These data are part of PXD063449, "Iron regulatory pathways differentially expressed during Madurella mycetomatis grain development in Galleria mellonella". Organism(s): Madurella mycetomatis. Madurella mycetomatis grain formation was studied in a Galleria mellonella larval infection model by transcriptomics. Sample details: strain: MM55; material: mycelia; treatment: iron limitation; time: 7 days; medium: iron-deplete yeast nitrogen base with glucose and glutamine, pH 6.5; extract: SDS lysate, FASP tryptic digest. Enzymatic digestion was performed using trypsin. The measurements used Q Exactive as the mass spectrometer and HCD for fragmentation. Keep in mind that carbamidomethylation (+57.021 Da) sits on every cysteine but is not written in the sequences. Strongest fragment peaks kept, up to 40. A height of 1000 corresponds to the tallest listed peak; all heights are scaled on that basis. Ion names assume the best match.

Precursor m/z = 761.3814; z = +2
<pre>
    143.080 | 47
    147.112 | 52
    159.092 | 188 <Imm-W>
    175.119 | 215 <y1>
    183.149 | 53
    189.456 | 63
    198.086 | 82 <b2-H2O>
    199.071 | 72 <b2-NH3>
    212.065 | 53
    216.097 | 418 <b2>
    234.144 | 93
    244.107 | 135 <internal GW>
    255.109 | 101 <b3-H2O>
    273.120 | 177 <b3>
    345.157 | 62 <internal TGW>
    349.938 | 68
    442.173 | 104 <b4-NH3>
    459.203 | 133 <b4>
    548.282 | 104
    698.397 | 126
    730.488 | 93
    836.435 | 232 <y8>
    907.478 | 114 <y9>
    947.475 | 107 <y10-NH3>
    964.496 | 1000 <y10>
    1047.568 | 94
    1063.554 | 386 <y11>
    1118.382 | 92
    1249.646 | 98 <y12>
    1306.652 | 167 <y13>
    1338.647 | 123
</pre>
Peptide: NTGWVGAGFSQGGKR
Assignment confidence: confident, 99%
Modifications: none | Error: -0.1 ppm | Share of listed intensity explained: 78% | Protein: Phosphoenolpyruvate carboxykinase (ATP) (MMYC01_209539, A0A175VS81) | Precursor neutral mass: 1520.748 Da | Termini: one end was not made by the enzyme